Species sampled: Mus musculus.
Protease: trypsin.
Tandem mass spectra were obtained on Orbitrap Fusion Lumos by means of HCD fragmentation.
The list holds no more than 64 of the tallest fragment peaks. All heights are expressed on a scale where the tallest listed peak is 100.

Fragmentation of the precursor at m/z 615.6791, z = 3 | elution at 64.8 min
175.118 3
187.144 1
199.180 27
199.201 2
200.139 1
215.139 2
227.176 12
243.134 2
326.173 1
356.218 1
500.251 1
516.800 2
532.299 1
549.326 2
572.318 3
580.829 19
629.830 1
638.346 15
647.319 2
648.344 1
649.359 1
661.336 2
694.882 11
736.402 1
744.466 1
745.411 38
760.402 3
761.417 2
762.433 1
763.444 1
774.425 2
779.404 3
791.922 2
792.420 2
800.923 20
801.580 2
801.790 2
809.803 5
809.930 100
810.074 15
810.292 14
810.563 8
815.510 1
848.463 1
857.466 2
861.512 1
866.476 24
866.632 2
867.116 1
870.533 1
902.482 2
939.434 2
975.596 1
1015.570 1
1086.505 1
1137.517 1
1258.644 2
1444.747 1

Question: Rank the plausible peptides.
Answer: LLETIDQLQLEFARR
Confidence: secure, 99%
Alternatives: none in contention

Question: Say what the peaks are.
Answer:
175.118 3 y1
187.144 1 int TI-CO
199.180 27 a2
199.201 2 unknown
200.139 1 unknown
215.139 2 int TI
227.176 12 b2
243.134 2 int LE
326.173 1 unknown
356.218 1 b3
500.251 1 unknown
516.800 2 y8 2+
532.299 1 y4-NH3
549.326 2 y4
572.318 3 y9-NH3 2+
580.829 19 y9 2+
629.830 1 y10-NH3 2+
638.346 15 y10 2+
647.319 2 unknown
648.344 1 unknown
649.359 1 unknown
661.336 2 y5-NH3
694.882 11 y11 2+
736.402 1 y12-H2O 2+
744.466 1 unknown
745.411 38 y12 2+
760.402 3 unknown
761.417 2 unknown
762.433 1 unknown
763.444 1 unknown
774.425 2 y6-NH3
779.404 3 unknown
791.922 2 unknown
792.420 2 unknown
800.923 20 y13-H2O 2+
801.580 2 unknown
801.790 2 unknown
809.803 5 unknown
809.930 100 y13 2+
810.074 15 unknown
810.292 14 unknown
810.563 8 unknown
815.510 1 unknown
848.463 1 unknown
857.466 2 y14-H2O 2+
861.512 1 unknown
866.476 24 y14 2+
866.632 2 unknown
867.116 1 unknown
870.533 1 unknown
902.482 2 y7-NH3
939.434 2 unknown
975.596 1 unknown
1015.570 1 y8-NH3
1086.505 1 unknown
1137.517 1 unknown
1258.644 2 y10-NH3
1444.747 1 unknown

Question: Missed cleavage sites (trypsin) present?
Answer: The count is 1, after R14.

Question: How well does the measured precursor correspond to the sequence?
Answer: Referenced to the computed m/z of 615.6791, the error is -0.1 ppm.

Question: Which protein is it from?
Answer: Alpha-actinin-3 (Actn3, O88990), residues 516 to 530.